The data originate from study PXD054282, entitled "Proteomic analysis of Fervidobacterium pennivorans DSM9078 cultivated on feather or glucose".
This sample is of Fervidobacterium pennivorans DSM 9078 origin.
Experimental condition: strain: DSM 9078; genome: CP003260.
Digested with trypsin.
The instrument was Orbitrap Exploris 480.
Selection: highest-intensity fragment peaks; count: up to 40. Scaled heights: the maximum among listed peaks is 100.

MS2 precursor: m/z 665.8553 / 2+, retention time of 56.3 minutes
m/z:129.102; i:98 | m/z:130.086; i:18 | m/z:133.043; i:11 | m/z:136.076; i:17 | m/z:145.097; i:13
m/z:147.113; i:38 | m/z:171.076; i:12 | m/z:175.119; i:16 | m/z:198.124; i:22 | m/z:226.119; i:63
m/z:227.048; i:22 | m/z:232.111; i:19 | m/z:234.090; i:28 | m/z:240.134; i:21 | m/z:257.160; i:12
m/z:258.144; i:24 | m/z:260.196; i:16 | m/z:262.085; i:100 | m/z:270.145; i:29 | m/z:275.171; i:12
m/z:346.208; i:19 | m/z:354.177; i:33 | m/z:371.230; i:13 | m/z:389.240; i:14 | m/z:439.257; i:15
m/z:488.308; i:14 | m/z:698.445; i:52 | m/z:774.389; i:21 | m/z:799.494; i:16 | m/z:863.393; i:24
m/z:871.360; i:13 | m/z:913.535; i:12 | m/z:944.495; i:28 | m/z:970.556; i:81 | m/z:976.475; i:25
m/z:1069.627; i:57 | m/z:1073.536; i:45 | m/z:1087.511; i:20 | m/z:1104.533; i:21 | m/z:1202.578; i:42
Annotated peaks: {"y1-H2O": 129.102, "y1-NH3": 130.086, "imm. C(cam)": 133.043, "y1": 147.113, "a2": 234.090, "y2": 260.196, "b2": 262.085, "y3-H2O": 371.230, "y3": 389.240, "internal-PLVE": 439.257, "y4": 488.308, "y6": 698.445, "y7": 799.494, "y8": 913.535, "y9": 970.556, "y10": 1069.627}
Ranked matches:
1. TC[Carbamidomethyl]VGNTPLVELK (0.99)
Chemical formula: C57H99N15O19S
Calculated mass: 1329.6962 Da
Bonds covered: 9 of 11
Observed mass: 1329.696 Da
Peptide ends: one end was not made by the enzyme
Order not fixed by the main ion series: T1-C2, P7-L8